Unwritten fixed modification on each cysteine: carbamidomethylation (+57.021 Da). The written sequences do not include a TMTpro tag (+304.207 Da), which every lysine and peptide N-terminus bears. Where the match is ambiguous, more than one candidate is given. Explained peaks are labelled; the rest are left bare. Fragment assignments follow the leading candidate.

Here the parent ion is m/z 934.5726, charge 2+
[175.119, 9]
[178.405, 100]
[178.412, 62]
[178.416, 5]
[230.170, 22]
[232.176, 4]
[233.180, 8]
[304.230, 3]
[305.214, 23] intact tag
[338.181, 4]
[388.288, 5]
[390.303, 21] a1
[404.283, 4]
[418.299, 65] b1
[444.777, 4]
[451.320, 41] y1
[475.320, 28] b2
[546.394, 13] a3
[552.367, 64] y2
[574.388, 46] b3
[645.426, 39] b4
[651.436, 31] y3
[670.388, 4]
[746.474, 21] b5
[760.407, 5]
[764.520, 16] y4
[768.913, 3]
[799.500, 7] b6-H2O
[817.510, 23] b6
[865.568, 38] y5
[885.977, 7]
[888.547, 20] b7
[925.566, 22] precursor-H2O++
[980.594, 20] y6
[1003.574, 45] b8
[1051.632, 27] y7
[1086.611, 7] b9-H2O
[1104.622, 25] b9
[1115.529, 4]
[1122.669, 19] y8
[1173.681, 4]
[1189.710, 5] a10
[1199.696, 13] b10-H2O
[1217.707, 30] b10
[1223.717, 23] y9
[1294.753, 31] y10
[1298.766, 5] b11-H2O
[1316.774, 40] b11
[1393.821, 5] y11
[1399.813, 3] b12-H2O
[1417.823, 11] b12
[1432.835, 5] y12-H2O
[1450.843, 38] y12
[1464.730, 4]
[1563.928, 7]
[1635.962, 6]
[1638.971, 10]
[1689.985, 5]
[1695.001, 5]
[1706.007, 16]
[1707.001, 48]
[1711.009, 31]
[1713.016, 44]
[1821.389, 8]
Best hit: IGVATAADTLVTK (99%)
Calculated mass: 1867.1276 Da; Error: +1.7 ppm; Bond coverage: 12 of 12; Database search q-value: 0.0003; Source protein: Palmitoyl-protein thioesterase ABHD10, mitochondrial (ABHD10, Q9NUJ1); Location: 173-185; Organism: Homo sapiens; Cleavage: one end was not made by the enzyme; Stretches of unproven order: none

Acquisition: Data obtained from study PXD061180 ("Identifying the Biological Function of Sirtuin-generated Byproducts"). The sample originates from Homo sapiens. The proteins had been digested by trypsin. Precursors were fragmented using HCD; instrument: Orbitrap Fusion Lumos.